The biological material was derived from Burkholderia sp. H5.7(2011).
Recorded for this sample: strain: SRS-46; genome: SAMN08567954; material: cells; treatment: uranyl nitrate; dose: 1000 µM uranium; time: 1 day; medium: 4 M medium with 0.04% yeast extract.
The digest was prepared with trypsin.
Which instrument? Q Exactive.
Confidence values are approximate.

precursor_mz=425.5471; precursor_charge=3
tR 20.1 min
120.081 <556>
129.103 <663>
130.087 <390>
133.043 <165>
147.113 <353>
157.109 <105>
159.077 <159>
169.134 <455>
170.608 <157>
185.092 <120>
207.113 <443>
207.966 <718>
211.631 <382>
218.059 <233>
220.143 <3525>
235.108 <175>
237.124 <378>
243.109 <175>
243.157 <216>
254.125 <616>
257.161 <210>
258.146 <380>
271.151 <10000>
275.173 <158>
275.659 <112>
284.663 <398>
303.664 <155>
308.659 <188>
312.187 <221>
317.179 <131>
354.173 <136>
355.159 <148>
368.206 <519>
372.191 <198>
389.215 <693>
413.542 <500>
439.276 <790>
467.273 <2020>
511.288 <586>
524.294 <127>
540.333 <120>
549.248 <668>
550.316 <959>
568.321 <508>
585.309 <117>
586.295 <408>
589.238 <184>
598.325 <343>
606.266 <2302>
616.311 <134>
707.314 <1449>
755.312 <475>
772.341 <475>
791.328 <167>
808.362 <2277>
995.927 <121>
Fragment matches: {"y1": 147.113, "y2": 275.173, "y3": 389.215, "y4": 549.248, "y5": 606.266, "y6": 707.314, "y7": 808.362, "b2": 271.151, "b3": 368.206, "b4": 467.273, "b5": 568.321, "b5^2+": 284.663, "y1-H2O": 129.103, "y1-NH3": 130.087, "y2-H2O": 257.161, "y2-NH3": 258.146, "y3-NH3": 372.191, "y5-NH3": 589.238, "y7-NH3": 791.328, "b2-NH3": 254.125, "b5-H2O": 550.316, "b5-H2O^2+": 275.659, "a2": 243.157, "a4": 439.276, "internal-TG": 159.077, "internal-GC[Carbamidomethyl]": 218.059, "internal-NQ": 243.109, "imm C(cam)": 133.043}
Candidates:
* RNPVTTGC[Carbamidomethyl]NQK | 99%
PTMs: carbamidomethylation on C8
Formula: C50H87N19O18S
Precursor neutral mass: 1273.619 Da
Order not fixed by the main ion series: R1-N2